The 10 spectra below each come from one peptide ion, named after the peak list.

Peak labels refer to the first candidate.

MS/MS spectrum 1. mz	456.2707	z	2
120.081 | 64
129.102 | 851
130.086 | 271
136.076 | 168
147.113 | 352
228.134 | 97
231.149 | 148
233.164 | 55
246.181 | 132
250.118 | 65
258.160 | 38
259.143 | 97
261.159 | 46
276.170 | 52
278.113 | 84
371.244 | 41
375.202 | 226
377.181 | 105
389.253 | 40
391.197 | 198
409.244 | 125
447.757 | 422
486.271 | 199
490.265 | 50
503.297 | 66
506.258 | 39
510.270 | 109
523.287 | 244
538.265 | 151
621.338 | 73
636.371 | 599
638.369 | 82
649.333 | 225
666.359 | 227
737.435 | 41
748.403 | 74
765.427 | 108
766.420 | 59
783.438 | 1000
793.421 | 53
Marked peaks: 120.081 [immonium F], 129.102 [y1-H2O], 130.086 [y1-NH3], 136.076 [immonium Y], 147.113 [y1], 228.134 [internal IN], 233.164 [internal FI-CO], 246.181 [y2], 250.118 [internal NY-CO], 258.160 [b2-H2O], 259.143 [b2-NH3], 261.159 [internal FI], 276.170 [b2], 278.113 [internal NY], 371.244 [b3-H2O], 375.202 [internal FIN], 377.181 [internal NYV], 389.253 [b3], 391.197 [internal INY], 409.244 [y3], 447.757 [p-NH3^2+], 486.271 [b4-NH3], 490.265 [internal INYV], 503.297 [b4], 506.258 [y4-NH3], 523.287 [y4], 538.265 [internal FINY], 636.371 [y5], 638.369 [a5], 649.333 [b5-NH3], 666.359 [b5], 737.435 [a6], 748.403 [b6-NH3], 765.427 [b6], 783.438 [y6]
Best hit: KFINYVK
Assignment confidence: almost certain, 99%
Lower-ranked matches: none
Mass error: -0.9 ppm | Bonds covered: 6 of 6 | From protein: Nucleophosmin (NPM1, P06748) | Order not shown by the fragments: none

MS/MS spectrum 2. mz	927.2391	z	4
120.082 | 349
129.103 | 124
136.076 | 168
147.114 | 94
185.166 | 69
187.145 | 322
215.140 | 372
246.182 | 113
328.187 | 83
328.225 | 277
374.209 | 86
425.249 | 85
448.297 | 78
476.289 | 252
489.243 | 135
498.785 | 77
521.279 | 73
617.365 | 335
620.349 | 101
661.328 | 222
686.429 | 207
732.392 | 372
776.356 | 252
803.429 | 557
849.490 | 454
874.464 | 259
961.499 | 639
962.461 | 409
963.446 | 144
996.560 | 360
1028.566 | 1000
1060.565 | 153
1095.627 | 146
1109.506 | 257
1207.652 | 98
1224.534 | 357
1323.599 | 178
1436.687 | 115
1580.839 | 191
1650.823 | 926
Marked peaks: 120.082 [immonium F], 129.103 [y1-H2O], 136.076 [immonium Y], 147.114 [y1], 246.182 [y2], 328.225 [y3-NH3], 374.209 [internal PLY], 476.289 [internal KFSL], 521.279 [internal PLYF], 617.365 [y6], 620.349 [internal PLYFV], 732.392 [y7], 803.429 [y8], 874.464 [y9], 961.499 [y10], 1028.566 [y19^2+], 1060.565 [y11], 1580.839 [y15], 1650.823 [b14]
Best hit: (ac)-DDINVTQKSFNFAKKFSLPLYFVSAADGTNVVK
Assignment confidence: highly likely, 85%
Lower-ranked matches: none
Mass error: +4.9 ppm | Bonds covered: 10 of 32 | Order not shown by the fragments: D1-K14, K15-L18, P19-F22, G28-V31

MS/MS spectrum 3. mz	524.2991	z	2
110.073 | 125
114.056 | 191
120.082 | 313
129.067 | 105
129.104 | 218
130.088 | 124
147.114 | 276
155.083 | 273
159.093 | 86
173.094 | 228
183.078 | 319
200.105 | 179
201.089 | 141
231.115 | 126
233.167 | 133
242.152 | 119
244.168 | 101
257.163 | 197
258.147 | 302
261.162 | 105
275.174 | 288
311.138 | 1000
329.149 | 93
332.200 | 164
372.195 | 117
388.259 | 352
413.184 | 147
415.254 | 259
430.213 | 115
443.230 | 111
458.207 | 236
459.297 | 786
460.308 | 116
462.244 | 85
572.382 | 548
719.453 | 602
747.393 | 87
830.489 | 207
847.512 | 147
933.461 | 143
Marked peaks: 120.082 [immonium F], 129.104 [y1-H2O], 130.088 [y1-NH3], 147.114 [y1], 173.094 [a2], 183.078 [b2-H2O], 200.105 [internal AQ], 201.089 [b2], 233.167 [internal FL-CO], 242.152 [internal LQ], 257.163 [y2-H2O], 258.147 [y2-NH3], 261.162 [internal FL], 275.174 [y2], 311.138 [b3-H2O], 329.149 [b3], 332.200 [internal FLA], 388.259 [y3], 458.207 [b4-H2O], 459.297 [y4], 572.382 [y5], 719.453 [y6], 830.489 [y7-NH3], 847.512 [y7]
Best hit: EAQFLALQK
Assignment confidence: almost certain, 99%
Lower-ranked matches: none
Mass error: +7.2 ppm | Bonds covered: 7 of 8 | Order not shown by the fragments: E1-A2

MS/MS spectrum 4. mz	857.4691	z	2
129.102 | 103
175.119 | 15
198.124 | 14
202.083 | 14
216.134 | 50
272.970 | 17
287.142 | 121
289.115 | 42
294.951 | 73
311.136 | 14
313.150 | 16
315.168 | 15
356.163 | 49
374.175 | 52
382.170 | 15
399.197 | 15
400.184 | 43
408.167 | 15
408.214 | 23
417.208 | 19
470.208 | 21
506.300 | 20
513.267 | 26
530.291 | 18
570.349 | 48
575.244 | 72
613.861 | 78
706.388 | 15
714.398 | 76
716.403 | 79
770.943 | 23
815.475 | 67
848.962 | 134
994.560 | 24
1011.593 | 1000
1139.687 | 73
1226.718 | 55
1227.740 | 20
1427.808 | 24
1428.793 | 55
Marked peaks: 175.119 [y1], 198.124 [internal SK-H2O], 202.083 [internal SN], 216.134 [internal SK], 287.142 [b2], 289.115 [internal SNS], 315.168 [internal ISN], 356.163 [b3-H2O], 374.175 [b3], 417.208 [internal SNSK], 470.208 [b4-H2O], 506.300 [y9^2+], 570.349 [y10^2+], 575.244 [b5], 613.861 [y11^2+], 714.398 [y13^2+], 716.403 [y6], 770.943 [y14^2+], 815.475 [y7], 848.962 [p-NH3^2+], 994.560 [y9-NH3], 1011.593 [y9], 1139.687 [y10], 1226.718 [y11]
Best hit: (ac)-MISNSKPVVSNILNR
Assignment confidence: almost certain, 99%
Lower-ranked matches: none
Mass error: -0.4 ppm | Bonds covered: 9 of 14 | From protein: Zinc finger protein 280A (ZNF280A, P59817) | Order not shown by the fragments: P7-V8, S10-N14

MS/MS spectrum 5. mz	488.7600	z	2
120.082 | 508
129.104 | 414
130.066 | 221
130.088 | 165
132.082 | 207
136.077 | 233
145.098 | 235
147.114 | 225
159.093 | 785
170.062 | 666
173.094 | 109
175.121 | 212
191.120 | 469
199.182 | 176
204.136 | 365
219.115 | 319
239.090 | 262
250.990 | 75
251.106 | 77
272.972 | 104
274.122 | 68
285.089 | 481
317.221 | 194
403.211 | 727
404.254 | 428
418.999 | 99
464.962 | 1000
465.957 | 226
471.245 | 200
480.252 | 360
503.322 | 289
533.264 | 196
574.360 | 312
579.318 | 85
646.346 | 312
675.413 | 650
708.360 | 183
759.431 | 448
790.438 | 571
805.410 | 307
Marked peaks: 129.104 [y1-H2O], 130.088 [y1-NH3], 147.114 [y1], 159.093 [immonium W], 204.136 [y2], 274.122 [a2], 317.221 [y3], 404.254 [y4], 480.252 [p-NH3^2+], 503.322 [y5], 574.360 [y6], 675.413 [y7], 790.438 [y8]
Best hit: WDTAVSLGK
Assignment confidence: highly likely, 90%
Lower-ranked matches: none
Mass error: +3.0 ppm | Bonds covered: 8 of 8 | From protein: Retroviral-like aspartic protease 1 (ASPRV1, Q53RT3) | Order not shown by the fragments: none

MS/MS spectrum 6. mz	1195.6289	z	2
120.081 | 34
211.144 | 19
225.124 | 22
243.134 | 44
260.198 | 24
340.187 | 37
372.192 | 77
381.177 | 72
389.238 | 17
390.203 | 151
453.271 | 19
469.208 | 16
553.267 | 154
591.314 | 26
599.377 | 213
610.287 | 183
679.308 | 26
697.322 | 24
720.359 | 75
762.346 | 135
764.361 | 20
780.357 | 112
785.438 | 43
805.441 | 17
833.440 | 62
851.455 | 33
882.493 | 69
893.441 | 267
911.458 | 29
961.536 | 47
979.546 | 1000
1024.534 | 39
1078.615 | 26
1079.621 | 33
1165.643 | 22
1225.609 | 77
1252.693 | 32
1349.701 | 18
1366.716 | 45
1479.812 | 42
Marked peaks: 120.081 [immonium F], 211.144 [internal PL], 225.124 [b2-H2O], 243.134 [b2], 260.198 [y2], 340.187 [internal EPL], 372.192 [b3-H2O], 381.177 [internal PPGE], 389.238 [y3], 390.203 [b3], 453.271 [internal PLEI], 469.208 [internal TFYG], 553.267 [b4], 591.314 [internal PPGEPL], 599.377 [y5], 610.287 [b5], 679.308 [b6-H2O], 697.322 [b6], 780.357 [b7-H2O], 785.438 [y7], 882.493 [y8], 893.441 [b8-H2O], 911.458 [b8], 961.536 [y9-H2O], 979.546 [y9], 1024.534 [b9], 1078.615 [y10], 1079.621 [y10 M+1], 1165.643 [y11], 1225.609 [b11], 1252.693 [y12], 1349.701 [y13-NH3], 1366.716 [y13], 1479.812 [y14]
Best hit: (ac)-VTFYGSTLLNSSVPPGEPLEIK
Assignment confidence: almost certain, 99%
Lower-ranked matches: none
Mass error: +0.6 ppm | Bonds covered: 16 of 21 | From protein: Mitochondrial 10-formyltetrahydrofolate dehydrogenase (ALDH1L2, Q3SY69) | Order not shown by the fragments: V1-T2, T7-L8, G16-E17, P18-L19, I21-K22

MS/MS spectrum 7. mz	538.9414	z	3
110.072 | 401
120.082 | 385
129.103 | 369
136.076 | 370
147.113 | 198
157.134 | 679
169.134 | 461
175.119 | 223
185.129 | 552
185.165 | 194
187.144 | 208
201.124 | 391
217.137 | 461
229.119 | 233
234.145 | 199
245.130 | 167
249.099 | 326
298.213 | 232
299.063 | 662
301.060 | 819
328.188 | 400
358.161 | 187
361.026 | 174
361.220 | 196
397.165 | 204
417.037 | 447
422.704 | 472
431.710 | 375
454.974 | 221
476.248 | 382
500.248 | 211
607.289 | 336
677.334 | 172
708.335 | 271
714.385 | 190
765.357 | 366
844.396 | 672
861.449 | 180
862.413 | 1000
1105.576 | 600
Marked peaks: 110.072 [immonium H], 120.082 [immonium F], 129.103 [y1-H2O], 147.113 [y1], 217.137 [a2], 234.145 [y2], 245.130 [b2], 397.165 [internal MQH], 500.248 [y4], 677.334 [y11-NH3^2+], 714.385 [y6], 861.449 [y7], 1105.576 [y9]
Best hit: LMQHPFFTLHESK
Assignment confidence: almost certain, 99%
Lower-ranked matches: none
Mass error: -0.0 ppm | Bonds covered: 7 of 12 | From protein: Dual specificity mitogen-activated protein kinase kinase 6 (MAP2K6, P52564) | Order not shown by the fragments: L1-M2, Q3-H4, P5-F6, T8-L9, H10-E11

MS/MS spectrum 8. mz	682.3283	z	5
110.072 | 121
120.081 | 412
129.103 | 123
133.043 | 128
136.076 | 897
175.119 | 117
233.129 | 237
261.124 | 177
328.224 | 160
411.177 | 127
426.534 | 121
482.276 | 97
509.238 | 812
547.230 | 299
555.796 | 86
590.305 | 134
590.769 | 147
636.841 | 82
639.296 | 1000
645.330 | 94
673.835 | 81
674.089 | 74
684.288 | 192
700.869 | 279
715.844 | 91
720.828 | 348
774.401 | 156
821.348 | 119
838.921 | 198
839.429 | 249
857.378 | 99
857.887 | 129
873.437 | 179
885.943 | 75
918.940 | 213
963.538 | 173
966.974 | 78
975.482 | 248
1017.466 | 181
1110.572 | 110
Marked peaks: 110.072 [immonium H], 120.081 [immonium F], 133.043 [immonium C(cam)], 136.076 [immonium Y], 175.119 [y1], 233.129 [internal YP-CO], 261.124 [internal YP], 411.177 [y6^2+], 426.534 [y10^3+], 509.238 [y8^2+], 547.230 [y4], 590.769 [y9^2+], 639.296 [y10^2+], 684.288 [y5], 720.828 [y11^2+], 774.401 [b12-H2O^2+], 821.348 [y6], 838.921 [b13-H2O^2+], 839.429 [b13-H2O^2+ M+1], 857.378 [y13^2+], 857.887 [y13^2+ M+1], 918.940 [b14-H2O^2+], 975.482 [b15-H2O^2+], 1017.466 [y8]
Best hit: YKRC(cam)ILFPPDQFEC(cam)LYPYPVHHPC(cam)DR
Assignment confidence: highly likely, 90%
Lower-ranked matches: none
Mass error: +6.2 ppm | Bonds covered: 9 of 25 | From protein: Hypoxia-inducible factor 1-alpha inhibitor (HIF1AN, Q9NWT6) | Order not shown by the fragments: Y1-E13, C14-L15, P19-V20, P23-D25

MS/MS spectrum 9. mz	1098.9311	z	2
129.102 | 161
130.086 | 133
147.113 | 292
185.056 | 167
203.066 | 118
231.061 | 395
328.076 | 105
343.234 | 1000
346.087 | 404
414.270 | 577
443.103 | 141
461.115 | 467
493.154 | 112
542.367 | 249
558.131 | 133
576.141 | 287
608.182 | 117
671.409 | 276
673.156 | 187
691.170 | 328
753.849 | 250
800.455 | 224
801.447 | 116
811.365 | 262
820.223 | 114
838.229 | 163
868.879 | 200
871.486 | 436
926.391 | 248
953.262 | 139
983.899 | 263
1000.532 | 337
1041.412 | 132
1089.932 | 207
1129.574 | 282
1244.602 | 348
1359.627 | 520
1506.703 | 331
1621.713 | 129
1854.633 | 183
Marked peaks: 129.102 [y1-H2O], 130.086 [y1-NH3], 147.113 [y1], 203.066 [a2], 231.061 [b2], 328.076 [b3-H2O], 343.234 [y3], 346.087 [b3], 414.270 [y4], 443.103 [b4-H2O], 461.115 [b4], 493.154 [internal DDDF], 542.367 [y5], 558.131 [b5-H2O], 576.141 [b5], 671.409 [y6], 673.156 [b6-H2O], 691.170 [b6], 753.849 [y13^2+], 800.455 [y7], 811.365 [y14^2+], 820.223 [b7-H2O], 838.229 [b7], 868.879 [y15^2+], 871.486 [y8], 926.391 [y16^2+], 953.262 [b8], 983.899 [y17^2+], 1000.532 [y9], 1041.412 [y18^2+], 1089.932 [p-H2O^2+], 1129.574 [y10], 1244.602 [y11], 1359.627 [y12], 1506.703 [y13], 1621.713 [y14], 1854.633 [b16]
Best hit: DDDDDDFDDEEAEEKAPVK
Assignment confidence: almost certain, 99%
Lower-ranked matches: none
Mass error: -1.2 ppm | Bonds covered: 17 of 18 | From protein: Nucleophosmin (NPM1, P06748) | Order not shown by the fragments: P17-V18

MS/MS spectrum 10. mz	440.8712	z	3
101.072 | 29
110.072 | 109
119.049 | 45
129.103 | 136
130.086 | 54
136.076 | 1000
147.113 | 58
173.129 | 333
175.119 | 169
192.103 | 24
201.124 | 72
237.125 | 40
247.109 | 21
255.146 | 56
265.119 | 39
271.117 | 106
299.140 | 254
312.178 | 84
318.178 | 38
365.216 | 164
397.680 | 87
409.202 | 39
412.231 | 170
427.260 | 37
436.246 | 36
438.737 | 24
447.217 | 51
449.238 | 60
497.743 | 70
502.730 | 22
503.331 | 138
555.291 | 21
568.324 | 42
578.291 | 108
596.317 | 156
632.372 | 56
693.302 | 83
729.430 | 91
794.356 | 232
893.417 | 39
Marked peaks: 110.072 [immonium H], 136.076 [immonium Y], 173.129 [internal TV-CO], 175.119 [y1], 201.124 [internal TV], 237.125 [internal YT-CO], 247.109 [internal YT-H2O], 265.119 [internal YT], 299.140 [a2], 312.178 [y2], 397.680 [y6^2+], 447.217 [y7^2+], 449.238 [y3], 497.743 [y8^2+], 578.291 [y4], 693.302 [y5], 794.356 [y6], 893.417 [y7]
Best hit: YYTVTDEHHR
Assignment confidence: almost certain, 99%
Lower-ranked matches: none
Mass error: +1.7 ppm | Bonds covered: 8 of 9 | From protein: Cell growth-regulating nucleolar protein (LYAR, Q9NX58) | Order not shown by the fragments: none

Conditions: Sample from Homo sapiens. Note that fragmentation was by HCD.